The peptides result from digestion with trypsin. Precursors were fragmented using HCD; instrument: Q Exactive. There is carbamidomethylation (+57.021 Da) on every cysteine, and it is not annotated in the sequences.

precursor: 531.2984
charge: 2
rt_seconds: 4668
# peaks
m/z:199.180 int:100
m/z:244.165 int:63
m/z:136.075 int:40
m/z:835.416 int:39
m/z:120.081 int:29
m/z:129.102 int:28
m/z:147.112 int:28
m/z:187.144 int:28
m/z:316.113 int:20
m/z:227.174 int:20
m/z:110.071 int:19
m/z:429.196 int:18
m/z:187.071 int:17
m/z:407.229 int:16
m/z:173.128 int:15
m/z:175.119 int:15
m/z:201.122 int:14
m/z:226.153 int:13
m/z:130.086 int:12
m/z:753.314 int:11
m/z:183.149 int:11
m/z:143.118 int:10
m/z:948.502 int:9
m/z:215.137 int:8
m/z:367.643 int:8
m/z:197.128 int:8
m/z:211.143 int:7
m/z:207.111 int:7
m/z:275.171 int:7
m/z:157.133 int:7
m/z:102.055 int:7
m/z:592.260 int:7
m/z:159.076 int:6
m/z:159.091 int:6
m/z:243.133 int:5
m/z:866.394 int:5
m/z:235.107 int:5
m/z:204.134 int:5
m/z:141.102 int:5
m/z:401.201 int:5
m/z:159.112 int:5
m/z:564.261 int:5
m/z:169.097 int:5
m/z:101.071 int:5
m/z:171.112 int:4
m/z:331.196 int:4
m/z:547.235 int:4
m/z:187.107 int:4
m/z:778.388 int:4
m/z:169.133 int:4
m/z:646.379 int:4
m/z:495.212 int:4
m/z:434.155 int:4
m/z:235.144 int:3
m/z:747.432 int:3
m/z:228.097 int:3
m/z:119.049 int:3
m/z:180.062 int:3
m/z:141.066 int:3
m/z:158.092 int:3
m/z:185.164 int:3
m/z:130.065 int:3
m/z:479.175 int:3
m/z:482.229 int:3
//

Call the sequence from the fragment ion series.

Given a precursor m/z of 531.2984 and a charge of 2+, the neutral mass equals 1060.582 Da.

y ions in order from the C-terminus, measured from water plus a proton (19.018):
y1 147.112: +128.094 = K
y2 244.165: +97.053 = P
y3 407.229: +163.064 = Y
y(n) 778.388: +371.159 = a gap, not read here
y(n) 835.416: +57.028 = G
y(n) 948.502: +113.086 = L/I
MH+ exceeds the last y ion by 113.09, corresponding to L/I

The steps fix LLG(371.159 Da)YPK, where a mass stands for residues that they leave open. L stands for leucine or isoleucine, which have the same mass.

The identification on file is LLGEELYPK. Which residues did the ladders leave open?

371.159: EEL, 371.169 by calculation
Peptide mass: 1060.580 Da (calculated).

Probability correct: 0.99
Peak labels:
147.112 y_1
244.165 y_2
407.229 y_3
778.388 y_6
835.416 y_7
948.502 y_8
227.174 b_2
129.102 y_1-H2O
130.086 y_1-NH3
226.153 y_2-H2O
199.180 a_2
143.118 LG-CO internal
159.076 GE-CO internal
171.112 LG internal
187.071 GE internal
215.137 EL-CO internal
243.133 EL internal
316.113 GEE internal
429.196 LGEE internal
102.055 imm. E
136.075 imm. Y